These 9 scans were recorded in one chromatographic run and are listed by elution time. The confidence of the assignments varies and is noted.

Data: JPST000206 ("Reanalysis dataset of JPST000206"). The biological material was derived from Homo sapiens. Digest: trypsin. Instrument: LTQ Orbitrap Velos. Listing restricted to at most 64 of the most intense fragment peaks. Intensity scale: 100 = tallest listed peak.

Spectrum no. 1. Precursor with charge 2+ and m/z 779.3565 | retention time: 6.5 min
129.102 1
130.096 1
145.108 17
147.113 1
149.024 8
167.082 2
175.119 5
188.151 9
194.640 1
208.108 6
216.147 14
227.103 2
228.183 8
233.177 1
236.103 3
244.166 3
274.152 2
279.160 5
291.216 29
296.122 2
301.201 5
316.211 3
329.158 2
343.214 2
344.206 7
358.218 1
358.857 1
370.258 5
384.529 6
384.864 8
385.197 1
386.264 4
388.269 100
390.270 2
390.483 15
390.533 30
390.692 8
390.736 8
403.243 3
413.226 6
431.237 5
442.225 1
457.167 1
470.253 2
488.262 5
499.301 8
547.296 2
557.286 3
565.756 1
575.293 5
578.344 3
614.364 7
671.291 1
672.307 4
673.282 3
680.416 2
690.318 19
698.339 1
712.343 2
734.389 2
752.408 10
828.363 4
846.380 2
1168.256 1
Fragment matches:
- y_1, 291.216
- y_2, 388.269
- y_4, 614.364
- b_1, 216.147
- b_2, 344.206
- b_3, 431.237
- b_4, 488.262
- b_5, 575.293
- b_6, 690.318
- y_2-18, 370.258
- y_3-18, 499.301
- b_3-18, 413.226
- b_4-18, 470.253
- b_5-18, 557.286
- b_6-18, 672.307
- b_8-98, 846.380
- a_1, 188.151
- a_2, 316.211
- a_3, 403.243
- a_5, 547.296
- int(PE), 227.103
Match: [iTRAQ4plex]-AQSGSDSS[Phospho]PEPK[iTRAQ4plex]
Match probability: 0.85
Competing matches: [iTRAQ4plex]-AQSGSDS[Phospho]SPEPK[iTRAQ4plex] (0.15)
Too few site-determining ions to place the modification firmly.
Calculated monoisotopic mass: 1556.6963 Da
Cleavages seen: 9 of 11
Protein match: Serine/arginine repetitive matrix protein 2 (SRRM2, Q9UQ35)
Protein positions: 1614-1625
Residues whose order the peaks leave open: S7-S8, P9-E10

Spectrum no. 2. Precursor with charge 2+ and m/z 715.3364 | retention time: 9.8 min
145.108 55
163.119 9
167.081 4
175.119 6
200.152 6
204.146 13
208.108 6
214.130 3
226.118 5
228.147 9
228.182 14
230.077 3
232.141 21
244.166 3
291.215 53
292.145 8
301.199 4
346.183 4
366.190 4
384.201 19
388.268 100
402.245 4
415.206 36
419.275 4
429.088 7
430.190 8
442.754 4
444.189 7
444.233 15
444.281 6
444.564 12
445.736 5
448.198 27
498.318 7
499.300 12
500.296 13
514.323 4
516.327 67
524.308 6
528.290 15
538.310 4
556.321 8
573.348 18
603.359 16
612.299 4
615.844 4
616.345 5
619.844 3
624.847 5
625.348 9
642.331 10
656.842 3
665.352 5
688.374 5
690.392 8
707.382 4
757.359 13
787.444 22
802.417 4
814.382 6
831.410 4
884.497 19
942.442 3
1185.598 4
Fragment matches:
- y_1, 291.215
- y_2, 419.275
- y_3, 516.327
- y_4, 603.359
- y_5, 690.392
- y_6, 787.444
- y_7, 884.497
- y_7^2, 442.754
- b_1, 292.145
- y_2-17, 402.245
- y_3-18, 498.318
- y_3-17, 499.300
- b_3-98, 448.198
- whole tag, 145.108
Match: [iTRAQ4plex]-M[Oxidation]SS[Phospho]PPSSPQK[iTRAQ4plex]
Match probability: 0.80
Competing matches: [iTRAQ4plex]-M[Oxidation]S[Phospho]SPPSSPQK[iTRAQ4plex] (0.20)
Too few site-determining ions to place the modification firmly.
Protein match: Fibronectin type-III domain-containing protein 3A (FNDC3A, Q9Y2H6)
Protein positions: 201-210

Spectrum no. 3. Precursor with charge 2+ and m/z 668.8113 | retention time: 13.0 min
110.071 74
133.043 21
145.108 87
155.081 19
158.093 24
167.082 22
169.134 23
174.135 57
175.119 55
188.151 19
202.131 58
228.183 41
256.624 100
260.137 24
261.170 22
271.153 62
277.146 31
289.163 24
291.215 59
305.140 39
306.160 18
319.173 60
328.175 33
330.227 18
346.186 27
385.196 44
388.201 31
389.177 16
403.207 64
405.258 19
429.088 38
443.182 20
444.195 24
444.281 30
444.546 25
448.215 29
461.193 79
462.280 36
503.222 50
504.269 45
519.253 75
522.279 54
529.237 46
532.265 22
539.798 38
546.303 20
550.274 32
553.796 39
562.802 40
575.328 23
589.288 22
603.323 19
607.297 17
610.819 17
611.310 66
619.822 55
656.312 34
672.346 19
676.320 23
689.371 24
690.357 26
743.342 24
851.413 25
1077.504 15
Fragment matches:
- y_2, 405.258
- y_3, 462.280
- b_1, 202.131
- b_2, 289.163
- b_3, 346.186
- b_4, 403.207
- b_5, 550.274
- b_6, 607.297
- y_4-17, 546.303
- y_6-98, 689.371
- b_2-18, 271.153
- b_3-18, 328.175
- b_4-18, 385.196
- b_5-18, 532.265
- b_6-18, 589.288
- b_7-98, 676.320
- b_10-98^2, 553.796
- a_1, 174.135
- a_2, 261.170
- a_5, 522.279
- precursor-98^2, 619.822
Match: [iTRAQ4plex]-GSGGFGS[Phospho]TGK[iTRAQ4plex]N
Match probability: 0.75
Competing matches: [iTRAQ4plex]-GSGGFGST[Phospho]GK[iTRAQ4plex]N (0.10); [iTRAQ4plex]-GS[Phospho]GGFGSTGK[iTRAQ4plex]N (0.10)
Too few site-determining ions to place the modification firmly.
Protein match: Deoxyuridine 5'-triphosphate nucleotidohydrolase, mitochondrial (DUT, P33316)
Protein positions: 242-252

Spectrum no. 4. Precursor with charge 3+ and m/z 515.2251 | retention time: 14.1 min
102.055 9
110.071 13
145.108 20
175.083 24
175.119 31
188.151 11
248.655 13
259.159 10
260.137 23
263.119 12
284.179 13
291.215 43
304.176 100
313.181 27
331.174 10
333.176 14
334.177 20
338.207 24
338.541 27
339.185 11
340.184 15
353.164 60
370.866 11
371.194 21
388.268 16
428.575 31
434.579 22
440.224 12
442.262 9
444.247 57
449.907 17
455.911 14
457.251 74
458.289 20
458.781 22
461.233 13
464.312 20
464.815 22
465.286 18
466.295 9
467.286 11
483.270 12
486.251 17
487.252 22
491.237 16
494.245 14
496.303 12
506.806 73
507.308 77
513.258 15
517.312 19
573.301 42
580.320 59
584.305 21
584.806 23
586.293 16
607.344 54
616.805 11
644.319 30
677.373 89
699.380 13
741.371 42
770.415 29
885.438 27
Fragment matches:
- y_1, 175.119
- y_6, 644.319
- y_7, 741.371
- b_3^2, 263.119
- y_5-64, 483.270
- y_6-64, 580.320
- y_7-64, 677.373
- y_9-98^2, 461.233
- b_5-98^2, 353.164
- whole tag, 145.108
Match: [iTRAQ4plex]-S[Phospho]RGPT[Phospho]PPAM[Oxidation]GPR
Match probability: 0.90
Calculated monoisotopic mass: 1542.6537 Da
Cleavages seen: 4 of 11
Protein match: MAP7 domain-containing protein 1 (MAP7D1, Q3KQU3)
Protein positions: 93-104
Residues whose order the peaks leave open: S1-G3, P4-T5, P7-P11

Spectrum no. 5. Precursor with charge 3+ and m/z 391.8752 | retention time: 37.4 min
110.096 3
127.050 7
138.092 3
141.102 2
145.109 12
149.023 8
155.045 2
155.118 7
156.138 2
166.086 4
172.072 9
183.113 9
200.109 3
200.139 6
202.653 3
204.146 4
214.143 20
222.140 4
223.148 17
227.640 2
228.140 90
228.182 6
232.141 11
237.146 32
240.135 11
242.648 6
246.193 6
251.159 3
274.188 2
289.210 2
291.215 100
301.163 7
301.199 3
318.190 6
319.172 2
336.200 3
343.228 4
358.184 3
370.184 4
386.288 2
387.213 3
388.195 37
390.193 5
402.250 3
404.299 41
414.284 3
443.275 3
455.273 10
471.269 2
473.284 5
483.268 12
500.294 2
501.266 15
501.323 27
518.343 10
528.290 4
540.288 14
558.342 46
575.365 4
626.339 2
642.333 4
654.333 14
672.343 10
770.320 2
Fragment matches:
- y_1, 291.215
- y_2, 404.299
- y_2^2, 202.653
- y_3, 518.343
- y_4, 575.365
- b_1, 232.141
- b_2, 319.172
- b_6, 770.320
- y_1-17, 274.188
- y_2-18, 386.288
- y_3-17^2, 251.159
- y_4-17, 558.342
- b_2-18, 301.163
- b_3-98, 388.195
- b_6-98, 672.343
- a_1, 204.146
- int(GN), 172.072
- whole tag, 145.109
Match: [iTRAQ4plex]-SSS[Phospho]LGNLK[iTRAQ4plex]
Match probability: 0.85
Competing matches: [iTRAQ4plex]-SS[Phospho]SLGNLK[iTRAQ4plex] (0.10)
Too few site-determining ions to place the modification firmly.
Calculated monoisotopic mass: 1172.6046 Da
Cleavages seen: 6 of 7
Protein match: Liprin-beta-1 (PPFIBP1, Q86W92)
Protein positions: 464-471
Residues whose order the peaks leave open: S3-L4

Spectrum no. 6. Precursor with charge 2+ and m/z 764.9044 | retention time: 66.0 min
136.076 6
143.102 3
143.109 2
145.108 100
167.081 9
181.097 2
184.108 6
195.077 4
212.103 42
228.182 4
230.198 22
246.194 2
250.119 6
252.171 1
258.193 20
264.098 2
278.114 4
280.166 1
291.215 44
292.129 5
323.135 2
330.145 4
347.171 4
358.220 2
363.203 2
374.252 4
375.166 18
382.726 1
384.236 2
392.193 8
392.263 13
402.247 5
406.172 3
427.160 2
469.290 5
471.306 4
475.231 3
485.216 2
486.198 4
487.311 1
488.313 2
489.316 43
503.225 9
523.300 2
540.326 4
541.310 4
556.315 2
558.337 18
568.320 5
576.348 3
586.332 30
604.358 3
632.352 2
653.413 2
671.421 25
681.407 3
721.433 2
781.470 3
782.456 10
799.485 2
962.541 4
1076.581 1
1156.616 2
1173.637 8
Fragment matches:
- y_1, 291.215
- y_2, 392.263
- y_3, 489.316
- b_1, 258.193
- b_3, 469.290
- b_4, 632.352
- y_2-18, 374.252
- y_3-18, 471.306
- y_4-98, 558.337
- y_5-98, 671.421
- y_6-98, 799.485
- y_7-98, 962.541
- y_8-98, 1076.581
- y_9-98, 1173.637
- a_1, 230.198
- a_4, 604.358
- int(PNY), 375.166
- int(NYQ), 406.172
- int(PNYQ), 503.225
- immonium Y, 136.076
- whole tag, 145.108
Match: [iTRAQ4plex]-IPNYQLS[Phospho]PTK[iTRAQ4plex]
Match probability: 0.99
Calculated monoisotopic mass: 1527.7942 Da
Cleavages seen: 6 of 9
Protein match: Nibrin (NBN, O60934)
Protein positions: 426-435
Residues whose order the peaks leave open: P2-N3, Q5-S7

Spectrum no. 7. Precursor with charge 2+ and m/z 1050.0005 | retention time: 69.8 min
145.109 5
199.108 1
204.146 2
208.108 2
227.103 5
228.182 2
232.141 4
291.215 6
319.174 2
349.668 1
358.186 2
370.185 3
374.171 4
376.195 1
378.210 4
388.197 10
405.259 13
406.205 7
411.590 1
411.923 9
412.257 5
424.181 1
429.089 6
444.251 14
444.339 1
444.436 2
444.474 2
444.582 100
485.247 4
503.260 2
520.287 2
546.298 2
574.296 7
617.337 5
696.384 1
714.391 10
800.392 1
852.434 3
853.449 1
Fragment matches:
- y_1, 291.215
- y_2, 405.259
- y_3, 520.287
- y_4, 617.337
- y_5, 714.391
- b_1, 232.141
- b_2, 319.174
- b_3, 406.205
- b_4, 503.260
- b_5, 574.296
- b_7, 800.392
- y_5-18, 696.384
- b_3-18, 388.197
- b_4-18, 485.247
- a_1, 204.146
- a_3, 378.210
- a_5, 546.298
- int(PEF), 374.171
- int(PPDN), 424.181
- whole tag, 145.109
Match: [iTRAQ4plex]-SSSPAPEFLASS[Phospho]PPDNK[iTRAQ4plex]
Match probability: 0.75
Competing matches: [iTRAQ4plex]-SSSPAPEFLAS[Phospho]SPPDNK[iTRAQ4plex] (0.20)
Too few site-determining ions to place the modification firmly.
Protein match: FERM, ARHGEF and pleckstrin domain-containing protein 1 (FARP1, Q9Y4F1)
Protein positions: 861-877

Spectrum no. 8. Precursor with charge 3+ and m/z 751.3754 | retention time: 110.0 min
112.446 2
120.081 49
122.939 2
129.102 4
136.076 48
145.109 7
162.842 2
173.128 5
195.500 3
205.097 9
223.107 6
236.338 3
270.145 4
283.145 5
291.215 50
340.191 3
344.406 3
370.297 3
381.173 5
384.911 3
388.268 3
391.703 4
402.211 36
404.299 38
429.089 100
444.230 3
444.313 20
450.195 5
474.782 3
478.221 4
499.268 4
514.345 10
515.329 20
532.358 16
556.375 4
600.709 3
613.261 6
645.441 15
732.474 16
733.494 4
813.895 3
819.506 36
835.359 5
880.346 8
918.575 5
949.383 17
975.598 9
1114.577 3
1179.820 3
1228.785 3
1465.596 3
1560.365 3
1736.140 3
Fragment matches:
- y_1, 291.215
- y_2, 404.299
- y_3, 532.358
- y_4, 645.441
- y_5, 732.474
- y_6, 819.506
- y_7, 918.575
- y_8, 975.598
- y_3-18, 514.345
- y_3-17, 515.329
- b_3-98, 402.211
- b_4-98, 499.268
- b_8-18, 949.383
- int(FG), 205.097
- immonium F, 120.081
- immonium Y, 136.076
- whole tag, 145.109
Match: [iTRAQ4plex]-SST[Phospho]PPGESYFGVSSLQLK[iTRAQ4plex]
Match probability: 0.80
Competing matches: [iTRAQ4plex]-SS[Phospho]TPPGESYFGVSSLQLK[iTRAQ4plex] (0.20)
Too few site-determining ions to place the modification firmly.
Protein match: Serine/arginine repetitive matrix protein 2 (SRRM2, Q9UQ35)
Protein positions: 1041-1058

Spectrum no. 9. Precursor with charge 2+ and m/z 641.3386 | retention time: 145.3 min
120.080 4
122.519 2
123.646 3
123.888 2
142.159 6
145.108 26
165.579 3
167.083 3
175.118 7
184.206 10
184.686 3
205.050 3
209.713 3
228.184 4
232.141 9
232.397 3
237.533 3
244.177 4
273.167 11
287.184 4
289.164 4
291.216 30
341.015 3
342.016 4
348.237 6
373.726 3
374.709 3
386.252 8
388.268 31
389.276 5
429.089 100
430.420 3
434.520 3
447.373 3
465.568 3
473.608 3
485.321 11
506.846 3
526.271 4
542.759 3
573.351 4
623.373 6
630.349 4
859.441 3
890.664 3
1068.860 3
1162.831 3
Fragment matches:
- y_1, 291.216
- y_2, 388.268
- y_3, 485.321
- b_1, 232.141
- b_5, 630.349
- whole tag, 145.108
Match: [iTRAQ4plex]-SPITSS[Phospho]PPK[iTRAQ4plex]
Match probability: 0.85
Competing matches: [iTRAQ4plex]-SPITS[Phospho]SPPK[iTRAQ4plex] (0.05)
Too few site-determining ions to place the modification firmly.
Calculated monoisotopic mass: 1280.6621 Da
Cleavages seen: 5 of 8
Protein match: Protein lin-52 homolog (LIN52, Q52LA3)
Protein positions: 48-56
Residues whose order the peaks leave open: P2-S5